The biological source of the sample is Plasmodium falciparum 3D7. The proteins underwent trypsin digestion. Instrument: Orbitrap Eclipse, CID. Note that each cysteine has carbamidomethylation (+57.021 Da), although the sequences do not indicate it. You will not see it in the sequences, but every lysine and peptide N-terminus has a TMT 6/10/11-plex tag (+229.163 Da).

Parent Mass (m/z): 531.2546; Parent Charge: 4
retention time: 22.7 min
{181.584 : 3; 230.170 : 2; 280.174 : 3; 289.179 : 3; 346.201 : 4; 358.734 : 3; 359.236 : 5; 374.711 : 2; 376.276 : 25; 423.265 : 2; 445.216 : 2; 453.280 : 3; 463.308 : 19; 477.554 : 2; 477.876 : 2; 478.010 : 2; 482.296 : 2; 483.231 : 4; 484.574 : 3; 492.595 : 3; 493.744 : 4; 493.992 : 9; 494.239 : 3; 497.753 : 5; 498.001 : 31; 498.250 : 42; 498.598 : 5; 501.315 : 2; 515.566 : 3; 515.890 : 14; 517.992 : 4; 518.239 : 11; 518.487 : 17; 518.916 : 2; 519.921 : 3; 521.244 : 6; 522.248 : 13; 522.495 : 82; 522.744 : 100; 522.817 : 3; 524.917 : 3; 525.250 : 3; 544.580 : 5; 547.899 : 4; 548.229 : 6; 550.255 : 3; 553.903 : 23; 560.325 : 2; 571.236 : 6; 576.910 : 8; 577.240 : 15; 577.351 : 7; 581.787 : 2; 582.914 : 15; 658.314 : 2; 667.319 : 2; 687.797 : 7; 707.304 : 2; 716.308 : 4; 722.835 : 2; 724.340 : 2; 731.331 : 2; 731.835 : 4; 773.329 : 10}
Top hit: RRQS(+79.97)NAS(+79.97)ANGNNSK
Confidence: fairly high
Molecular formula: C72[13C]8H140N28[15N]2O33P2
Theoretical neutral mass: 2120.9883 Da
Share of listed intensity explained: 25%
Backbone bonds with an ion: 5 of 13
Stretches of unproven order: R1-N9
Fragment matches: tag ion (230.17), y3-H2O²⁺ (280.17), y3²⁺ (289.18), y4²⁺ (346.20), y5²⁺ (374.71), y1 (376.28), y2 (463.31), b10³⁺ (477.88), b11³⁺ (515.89), b12³⁺ (553.90), y3-NH3 (560.33), y3 (577.35), b8-H3PO4²⁺ (581.79), b13³⁺ (582.91), b10-H3PO4²⁺ (667.32), b9²⁺ (687.80), b10-H2O²⁺ (707.30), b10²⁺ (716.31), b11-H3PO4²⁺ (724.34), b11²⁺ (773.33)